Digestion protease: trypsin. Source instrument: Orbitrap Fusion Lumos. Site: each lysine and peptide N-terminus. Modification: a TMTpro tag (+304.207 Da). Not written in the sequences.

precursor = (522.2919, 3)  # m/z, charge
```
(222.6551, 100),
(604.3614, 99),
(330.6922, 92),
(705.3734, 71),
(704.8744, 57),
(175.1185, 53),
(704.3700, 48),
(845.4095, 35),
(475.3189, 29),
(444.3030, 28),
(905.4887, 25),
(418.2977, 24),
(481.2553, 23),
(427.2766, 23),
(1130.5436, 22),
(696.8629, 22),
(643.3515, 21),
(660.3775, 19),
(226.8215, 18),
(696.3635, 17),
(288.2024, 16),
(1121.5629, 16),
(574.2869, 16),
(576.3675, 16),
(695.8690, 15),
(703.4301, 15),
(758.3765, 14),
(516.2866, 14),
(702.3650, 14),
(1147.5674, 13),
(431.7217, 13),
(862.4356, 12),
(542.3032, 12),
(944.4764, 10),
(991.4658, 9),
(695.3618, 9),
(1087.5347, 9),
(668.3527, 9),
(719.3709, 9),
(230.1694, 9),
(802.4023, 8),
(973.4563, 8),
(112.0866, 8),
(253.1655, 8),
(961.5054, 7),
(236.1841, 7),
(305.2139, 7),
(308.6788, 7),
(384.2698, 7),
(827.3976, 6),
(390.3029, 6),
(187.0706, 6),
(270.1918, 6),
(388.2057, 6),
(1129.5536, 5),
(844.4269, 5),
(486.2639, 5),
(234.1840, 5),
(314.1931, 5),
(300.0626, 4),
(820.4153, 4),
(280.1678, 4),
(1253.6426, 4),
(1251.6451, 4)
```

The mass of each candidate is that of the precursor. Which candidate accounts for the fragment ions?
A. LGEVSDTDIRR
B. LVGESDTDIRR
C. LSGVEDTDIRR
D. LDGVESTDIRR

Answer: A, LGEVSDTDIRR. Matched b and y fragment ions: 19 for A, 17 for B, 13 for C and 12 for D.

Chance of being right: 99%
Matched peaks:
y3++ 222.6551
b3 604.3614
y5++ 330.6922
y1 175.1185
y7-NH3 845.4095
b2 475.3189
y3 444.3030
b6 905.4887
b1 418.2977
y8++ 481.2553
y3-NH3 427.2766
y10-NH3 1130.5436
y5-NH3 643.3515
y5 660.3775
b8 1121.5629
y10++ 574.2869
a3 576.3675
b4 703.4301
y6-NH3 758.3765
precursor-H2O+++ 516.2866
y10 1147.5674
y7++ 431.7217
y7 862.4356
y4-NH3 542.3032
y8-NH3 944.4764
R-NH3 immonium 112.0866
y8 961.5054
intact tag 305.2139
a1 390.3029
internal-GE 187.0706
internal-IR 270.1918
y6++ 388.2057
y10-H2O 1129.5536
y7-H2O 844.4269
internal-TDIR 486.2639
y2-NH3 314.1931
y4++ 280.1678